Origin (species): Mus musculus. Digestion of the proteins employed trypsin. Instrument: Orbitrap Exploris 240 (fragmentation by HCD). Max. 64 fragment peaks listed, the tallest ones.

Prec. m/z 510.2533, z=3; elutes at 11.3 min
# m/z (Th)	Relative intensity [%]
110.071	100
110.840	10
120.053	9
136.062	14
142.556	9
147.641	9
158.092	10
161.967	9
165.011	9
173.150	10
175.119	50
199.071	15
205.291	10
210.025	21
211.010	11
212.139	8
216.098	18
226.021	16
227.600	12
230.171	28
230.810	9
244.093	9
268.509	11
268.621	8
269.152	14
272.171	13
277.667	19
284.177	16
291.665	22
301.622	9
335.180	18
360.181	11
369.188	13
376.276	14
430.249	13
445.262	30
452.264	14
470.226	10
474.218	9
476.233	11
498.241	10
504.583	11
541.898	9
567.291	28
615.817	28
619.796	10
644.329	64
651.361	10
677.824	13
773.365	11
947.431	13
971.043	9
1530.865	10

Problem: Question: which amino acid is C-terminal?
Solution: Arginine, written R.

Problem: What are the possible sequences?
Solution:
- [+229.1629]-SQHSSSTSHWR | probable, 95%

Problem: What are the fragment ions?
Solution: y_1 = 175.12 | y_6 = 773.37 | y_8 = 947.43 | y_8++ = 474.22 | b_2 = 445.26 | b_3++ = 291.67 | b_4++ = 335.18 | b_10++ = 677.82 | y_1-NH3 = 158.09 | precursor-NH3+++ = 504.58 | Imm-H = 110.07 | whole tag = 230.17

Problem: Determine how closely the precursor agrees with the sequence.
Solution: 0.0 ppm, based on a calculated m/z of 510.2533.

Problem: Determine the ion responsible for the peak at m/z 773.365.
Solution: Assignment for m/z 773.365: y_6, i.e. the last 6 residues (STSHWR), charge 1+.